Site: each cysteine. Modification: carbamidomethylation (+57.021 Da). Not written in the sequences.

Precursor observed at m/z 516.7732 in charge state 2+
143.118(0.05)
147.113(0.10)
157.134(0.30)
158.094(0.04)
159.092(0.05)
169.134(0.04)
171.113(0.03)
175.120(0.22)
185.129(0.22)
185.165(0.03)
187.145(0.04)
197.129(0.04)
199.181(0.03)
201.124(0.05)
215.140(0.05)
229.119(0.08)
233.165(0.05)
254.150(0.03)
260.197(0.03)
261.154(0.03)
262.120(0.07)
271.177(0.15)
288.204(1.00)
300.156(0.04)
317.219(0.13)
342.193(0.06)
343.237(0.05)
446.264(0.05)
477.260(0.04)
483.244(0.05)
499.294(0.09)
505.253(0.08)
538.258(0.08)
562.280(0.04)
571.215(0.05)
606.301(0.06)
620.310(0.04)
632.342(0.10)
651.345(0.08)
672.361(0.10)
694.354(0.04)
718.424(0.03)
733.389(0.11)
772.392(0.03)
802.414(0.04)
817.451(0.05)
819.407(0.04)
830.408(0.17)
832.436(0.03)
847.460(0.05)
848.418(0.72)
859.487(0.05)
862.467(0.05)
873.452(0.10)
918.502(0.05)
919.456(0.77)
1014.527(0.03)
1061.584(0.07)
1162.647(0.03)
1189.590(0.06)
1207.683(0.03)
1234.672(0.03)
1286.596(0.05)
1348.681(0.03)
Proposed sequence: IAS[Formyl]TWEGIK (90%)
Modifications: formylation on S3 | Elemental formula: C47H73N11O15 | Error: +3.0 ppm | Intensity explained: 44% | Bonds covered: 8 of 8
Ion assignments:
143.118(0.05) int. GI-CO
147.113(0.10) y1
157.134(0.30) a2
158.094(0.04) ?
159.092(0.05) immonium W
169.134(0.04) ?
171.113(0.03) int. GI
175.120(0.22) ?
185.129(0.22) b2
185.165(0.03) ?
187.145(0.04) ?
197.129(0.04) ?
199.181(0.03) ?
201.124(0.05) ?
215.140(0.05) ?
229.119(0.08) ?
233.165(0.05) ?
254.150(0.03) ?
260.197(0.03) y2
261.154(0.03) ?
262.120(0.07) ?
271.177(0.15) ?
288.204(1.00) ?
300.156(0.04) b3
317.219(0.13) y3
342.193(0.06) ?
343.237(0.05) ?
446.264(0.05) y4
477.260(0.04) ?
483.244(0.05) ?
499.294(0.09) ?
505.253(0.08) ?
538.258(0.08) ?
562.280(0.04) ?
571.215(0.05) ?
606.301(0.06) ?
620.310(0.04) ?
632.342(0.10) y5
651.345(0.08) ?
672.361(0.10) ?
694.354(0.04) ?
718.424(0.03) ?
733.389(0.11) y6
772.392(0.03) ?
802.414(0.04) ?
817.451(0.05) ?
819.407(0.04) ?
830.408(0.17) y7-H2O
832.436(0.03) ?
847.460(0.05) ?
848.418(0.72) y7
859.487(0.05) ?
862.467(0.05) ?
873.452(0.10) ?
918.502(0.05) ?
919.456(0.77) y8
1014.527(0.03) ?
1061.584(0.07) ?
1162.647(0.03) ?
1189.590(0.06) ?
1207.683(0.03) ?
1234.672(0.03) ?
1286.596(0.05) ?
1348.681(0.03) ?

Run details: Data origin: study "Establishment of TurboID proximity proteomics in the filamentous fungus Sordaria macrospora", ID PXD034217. The sample was taken from Sordaria macrospora. Sample conditions: material: mycelium; medium: Sordaria Westergaard's medium with 50 nM biotin and 40 mg/L arginine; time: 4 days growth; treatment: biotin boost 10 µM, 30 min; extract: biotin affinity purification (Strep-Tactin). The proteins underwent trypsin digestion. Measured on Q Exactive HF. Note that fragments of known charge are reported as if singly charged.